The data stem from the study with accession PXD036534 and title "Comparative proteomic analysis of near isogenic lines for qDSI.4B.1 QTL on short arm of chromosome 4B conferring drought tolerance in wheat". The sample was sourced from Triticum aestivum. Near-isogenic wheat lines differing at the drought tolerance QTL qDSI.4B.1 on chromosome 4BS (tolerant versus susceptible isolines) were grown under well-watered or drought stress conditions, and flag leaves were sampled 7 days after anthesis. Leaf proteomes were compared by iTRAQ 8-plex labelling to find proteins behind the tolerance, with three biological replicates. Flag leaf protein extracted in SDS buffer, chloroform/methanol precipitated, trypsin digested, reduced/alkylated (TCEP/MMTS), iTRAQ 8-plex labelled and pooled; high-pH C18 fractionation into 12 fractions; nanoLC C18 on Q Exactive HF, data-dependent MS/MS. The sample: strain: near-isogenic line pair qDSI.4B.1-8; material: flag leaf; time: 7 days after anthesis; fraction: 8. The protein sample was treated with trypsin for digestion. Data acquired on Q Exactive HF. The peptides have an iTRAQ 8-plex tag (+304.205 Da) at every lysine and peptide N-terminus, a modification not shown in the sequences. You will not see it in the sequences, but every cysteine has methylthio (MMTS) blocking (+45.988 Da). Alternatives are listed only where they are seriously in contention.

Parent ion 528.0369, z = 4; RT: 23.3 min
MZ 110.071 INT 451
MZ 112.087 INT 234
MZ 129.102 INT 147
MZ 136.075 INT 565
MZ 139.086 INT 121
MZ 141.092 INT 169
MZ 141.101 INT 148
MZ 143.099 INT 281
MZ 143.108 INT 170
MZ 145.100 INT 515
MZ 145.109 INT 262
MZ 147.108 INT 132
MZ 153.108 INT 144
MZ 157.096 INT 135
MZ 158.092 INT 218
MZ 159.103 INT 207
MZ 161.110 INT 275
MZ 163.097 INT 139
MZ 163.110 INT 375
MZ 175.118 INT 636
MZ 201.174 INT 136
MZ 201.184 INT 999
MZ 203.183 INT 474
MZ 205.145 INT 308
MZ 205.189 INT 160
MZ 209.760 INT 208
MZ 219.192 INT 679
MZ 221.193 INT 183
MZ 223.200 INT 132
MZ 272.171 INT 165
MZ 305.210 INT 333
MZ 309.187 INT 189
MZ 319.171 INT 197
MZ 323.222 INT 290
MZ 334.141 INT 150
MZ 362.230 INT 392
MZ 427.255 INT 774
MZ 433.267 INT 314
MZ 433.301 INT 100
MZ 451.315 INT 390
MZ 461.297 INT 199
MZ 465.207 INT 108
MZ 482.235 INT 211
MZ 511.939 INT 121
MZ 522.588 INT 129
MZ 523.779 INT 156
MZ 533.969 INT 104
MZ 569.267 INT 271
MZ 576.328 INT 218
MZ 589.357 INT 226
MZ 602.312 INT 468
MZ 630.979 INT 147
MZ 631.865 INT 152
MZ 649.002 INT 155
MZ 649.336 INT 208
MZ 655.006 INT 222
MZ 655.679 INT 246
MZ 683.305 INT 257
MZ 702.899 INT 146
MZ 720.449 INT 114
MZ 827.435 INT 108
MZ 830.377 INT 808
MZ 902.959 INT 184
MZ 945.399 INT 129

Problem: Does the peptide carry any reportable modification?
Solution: No, there is none to report.

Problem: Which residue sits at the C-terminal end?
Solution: Arginine (R).

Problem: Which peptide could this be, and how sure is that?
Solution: GVDRKDFNSYGSR
Conf.: 99%

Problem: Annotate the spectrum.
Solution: 175.118 y1, 319.171 y3, 482.235 y4, 569.267 y5, 683.305 y6, 830.377 y7, 945.399 y8, 511.939 y10(3+), 362.230 b1, 461.297 b2, 576.328 b3, 427.255 b6(3+), 158.092 y1-17, 465.207 y4-17, 631.865 b6-17(2+), 433.301 a2, 523.779 precursor-17(4+), 112.087 imm(R-17), 136.075 imm(Y), 305.210 cleaved tag

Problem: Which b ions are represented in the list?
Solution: b1, b2, b3 and b6.

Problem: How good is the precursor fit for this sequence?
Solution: Calculated m/z: 528.0379; error: -1.9 ppm.

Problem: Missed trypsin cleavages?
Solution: It contains 2, located after R4 and K5.

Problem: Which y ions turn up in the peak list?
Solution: y1, y3, y4, y5, y6, y7, y8 and y10.